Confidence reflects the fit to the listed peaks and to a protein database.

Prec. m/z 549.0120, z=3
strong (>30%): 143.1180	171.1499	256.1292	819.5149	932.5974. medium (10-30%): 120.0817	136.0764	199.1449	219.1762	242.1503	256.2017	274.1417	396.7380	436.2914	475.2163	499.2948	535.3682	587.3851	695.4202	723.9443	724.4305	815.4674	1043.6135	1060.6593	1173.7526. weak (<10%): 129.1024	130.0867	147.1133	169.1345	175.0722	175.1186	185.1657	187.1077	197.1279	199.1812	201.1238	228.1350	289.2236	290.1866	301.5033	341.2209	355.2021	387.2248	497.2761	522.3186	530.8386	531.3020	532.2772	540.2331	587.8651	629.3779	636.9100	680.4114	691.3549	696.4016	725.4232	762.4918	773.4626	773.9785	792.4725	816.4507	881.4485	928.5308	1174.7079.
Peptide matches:
1) VVSSVLQLGNIVFK[Methyl]K [90%]
Mods: methylation on K14
Elemental formula: C77H133N19O20
Calculated monoisotopic mass: 1643.9974 Da
Explained intensity: 64%
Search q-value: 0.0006
Source protein: Myosin-11 (MYH11, P35749)
Residues: 349-363
Measured neutral mass: 1644.014 Da
Fragment assignments: 147.1133 = y1, 289.2236 = y2, 436.2914 = y3, 535.3682 = y4, 762.4918 = y6, 819.5149 = y7, 932.5974 = y8, 1060.6593 = y9, 530.8386 = y9^2, 1173.7526 = y10, 587.3851 = y10^2, 636.9100 = y11^2, 680.4114 = y12^2, 723.9443 = y13^2, 773.4626 = y14^2, 199.1449 = b2, 129.1024 = y1-H2O, 130.0867 = y1-NH3, 1043.6135 = y9-NH3, 522.3186 = y9-NH3^2, 355.2021 = b4-H2O, 695.4202 = b7-H2O, 696.4016 = b7-NH3, 171.1499 = a2, 175.0722 = internal-SS, 187.1077 = internal-VS, 228.1350 = internal-NI, 242.1503 = internal-LQ, 256.1292 = internal-VSS-H2O, 274.1417 = internal-VSS, 290.1866 = internal-FK[Methyl], 341.2209 = internal-VLQ, 387.2248 = internal-SSVL, 120.0817 = immonium F

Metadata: Sample origin: Homo sapiens. Recorded for this sample: material: kidney biopsy, formalin-fixed paraffin-embedded; clinical group: focal segmental glomerulosclerosis (children). Proteins were subjected to digestion with trypsin. Recorded with HCD fragmentation (instrument: Q Exactive HF).